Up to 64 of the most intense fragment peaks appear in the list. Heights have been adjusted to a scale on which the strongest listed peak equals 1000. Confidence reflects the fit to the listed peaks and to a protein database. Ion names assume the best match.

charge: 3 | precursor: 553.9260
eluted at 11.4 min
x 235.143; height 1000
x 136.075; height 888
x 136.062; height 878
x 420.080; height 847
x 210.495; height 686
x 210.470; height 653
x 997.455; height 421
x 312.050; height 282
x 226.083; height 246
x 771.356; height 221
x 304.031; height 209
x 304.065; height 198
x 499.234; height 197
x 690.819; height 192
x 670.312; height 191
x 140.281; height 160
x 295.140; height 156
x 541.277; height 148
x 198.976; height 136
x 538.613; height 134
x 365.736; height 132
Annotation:
* 541.277 = y5
* 670.312 = y6
* 771.356 = y7
* 997.455 = y9
* 499.234 = y9 2+
* 690.819 = b13-H2O 2+
* 235.143 = a2
* 136.075 = Imm-Y
Proposed sequence: YVQANSPETEAHADK (prob. 0.90)
PTMs: none
Formula: C70H106N20O27
Bond coverage: 4 of 14
From protein: Toxolysin TLN4 (TLN4, S8GMZ4)
Location: 391-405
Organism: Toxoplasma gondii
Order not fixed by the main ion series: Y1-S6, P7-E8, A11-K15

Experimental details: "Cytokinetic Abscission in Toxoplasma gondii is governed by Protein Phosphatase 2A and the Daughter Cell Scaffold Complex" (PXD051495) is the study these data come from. Sample: Toxoplasma gondii. The peptides come from proteins digested with trypsin. The mass spectrometer was Q Exactive HF.